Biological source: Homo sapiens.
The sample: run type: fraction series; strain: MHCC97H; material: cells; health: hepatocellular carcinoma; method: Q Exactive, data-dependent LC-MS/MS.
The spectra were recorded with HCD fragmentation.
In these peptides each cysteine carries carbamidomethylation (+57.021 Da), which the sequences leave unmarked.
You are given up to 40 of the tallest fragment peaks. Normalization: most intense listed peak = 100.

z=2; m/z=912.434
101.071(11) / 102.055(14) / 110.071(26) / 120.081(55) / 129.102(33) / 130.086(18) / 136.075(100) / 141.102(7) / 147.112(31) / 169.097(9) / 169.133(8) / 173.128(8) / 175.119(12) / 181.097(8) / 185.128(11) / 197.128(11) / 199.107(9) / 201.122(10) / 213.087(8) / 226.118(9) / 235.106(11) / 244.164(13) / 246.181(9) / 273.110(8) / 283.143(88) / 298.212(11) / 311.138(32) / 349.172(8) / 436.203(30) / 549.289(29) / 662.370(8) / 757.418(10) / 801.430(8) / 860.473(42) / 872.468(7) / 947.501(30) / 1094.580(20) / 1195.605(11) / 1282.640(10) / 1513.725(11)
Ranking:
1. YFSGSSTFSPTILSSDK: firm
Mods: none | Molecular formula: C82H122N18O29 | Calculated mass: 1822.8625 Da | Intensity explained: 76% | Bonds covered: 11 of 16 | Organism: Homo sapiens | Precursor neutral mass: 1822.853 Da
Ion assignments: y1 (147.112) | y3 (349.172) | y4 (436.203) | y5 (549.289) | y6 (662.370) | y8 (860.473) | y9 (947.501) | y10 (1094.580) | y11 (1195.605) | y12 (1282.640) | y15 (1513.725) | b2 (311.138) | y1-H2O (129.102) | y1-NH3 (130.086) | a2 (283.143) | int. LS-CO (173.128) | int. PT-H2O (181.097) | int. PT (199.107) | int. LS (201.122) | int. FS (235.106) | immonium F (120.081) | immonium Y (136.075)